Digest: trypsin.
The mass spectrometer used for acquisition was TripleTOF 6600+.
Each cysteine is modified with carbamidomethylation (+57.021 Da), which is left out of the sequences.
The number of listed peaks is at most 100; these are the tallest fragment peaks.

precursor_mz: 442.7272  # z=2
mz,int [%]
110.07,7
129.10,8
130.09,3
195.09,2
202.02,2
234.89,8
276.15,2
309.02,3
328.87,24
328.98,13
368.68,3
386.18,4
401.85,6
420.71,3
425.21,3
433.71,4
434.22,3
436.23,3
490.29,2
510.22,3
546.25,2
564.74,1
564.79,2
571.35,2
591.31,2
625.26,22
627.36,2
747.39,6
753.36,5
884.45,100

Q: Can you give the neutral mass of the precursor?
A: By the relation M = (m/z − 1.00728) × 2, M is 883.440 Da.

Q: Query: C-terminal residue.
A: Leucine or isoleucine, i.e. L/I.

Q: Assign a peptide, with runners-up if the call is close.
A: {"HGVSEDKI": "confident"}

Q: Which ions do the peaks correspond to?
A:
884.45	p
625.26	b6
110.07	imm(H)
747.39	y7
753.36	b7
433.71	p-18(2+)
510.22	b5
195.09	b2
276.15	b3-18
591.31	y5

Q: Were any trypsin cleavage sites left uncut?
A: Missed after K7; count 1.

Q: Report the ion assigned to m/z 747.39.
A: At m/z 747.39: y7, corresponding to the last 7 residues (GVSEDKI), charge 1+.